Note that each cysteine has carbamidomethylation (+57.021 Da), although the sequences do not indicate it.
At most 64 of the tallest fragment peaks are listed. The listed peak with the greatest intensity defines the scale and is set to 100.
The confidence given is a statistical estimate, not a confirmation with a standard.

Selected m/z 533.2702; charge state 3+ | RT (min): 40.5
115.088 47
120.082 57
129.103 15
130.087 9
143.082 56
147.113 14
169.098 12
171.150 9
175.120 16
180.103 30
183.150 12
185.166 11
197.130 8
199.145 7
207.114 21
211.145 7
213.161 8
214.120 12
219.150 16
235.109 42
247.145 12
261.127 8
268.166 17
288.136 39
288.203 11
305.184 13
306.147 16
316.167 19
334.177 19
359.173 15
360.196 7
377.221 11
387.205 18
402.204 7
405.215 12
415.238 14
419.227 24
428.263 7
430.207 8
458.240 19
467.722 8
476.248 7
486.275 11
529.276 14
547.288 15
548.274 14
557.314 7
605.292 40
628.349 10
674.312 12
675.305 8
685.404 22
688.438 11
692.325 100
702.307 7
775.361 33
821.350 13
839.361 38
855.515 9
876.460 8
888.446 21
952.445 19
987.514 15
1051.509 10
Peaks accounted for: 147.113 y(1) +K; 305.184 y(3) +SA; 419.227 y(4) +N; 548.274 y(5) +E; 605.292 y(6) +G; 692.325 y(7) +S; 839.361 y(8) +M(ox); 952.445 y(9) +L; 1051.509 y(10) +V; 143.082 b(2) +AA; 214.120 b(3) +A; 547.288 b(6) +SFV; 129.103 y(1)-H2O; 130.087 y(1)-NH3; 402.204 y(4)-NH3; 674.312 y(7)-H2O; 775.361 y(8)-CH4SO; 821.350 y(8)-H2O; 888.446 y(9)-CH4SO; 467.722 y(9)-H2O^2; 987.514 y(10)-CH4SO; 430.207 b(5)-H2O; 529.276 b(6)-H2O; 628.349 b(7)-H2O; 115.088 a(2); 171.150 int VV-CO; 185.166 int VL-CO; 199.145 int VV; 207.114 int SF-CO; 213.161 int VL; 219.150 int FV-CO; 235.109 int SF; 247.145 int FV; 261.127 int LM(ox); 288.136 int ASF-H2O; 306.147 int ASF; 316.167 int SFV-H2O; 334.177 int SFV; 360.196 int VLM(ox); 405.215 int ASFV; 120.082 imm. F
Ranked matches:
1) AAASFVVLM(ox)SGENSAK | confident
Mods: oxidation on M9; Chemical formula: C68H112N18O24S; Precursor mass error: +4.4 ppm; Intensity explained: 75%; Precursor neutral mass: 1596.789 Da; Stretches of unproven order: S4-V6, S14-A15

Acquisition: Material from Homo sapiens was analysed. The peptides come from proteins digested with trypsin. How were the ions fragmented? By HCD.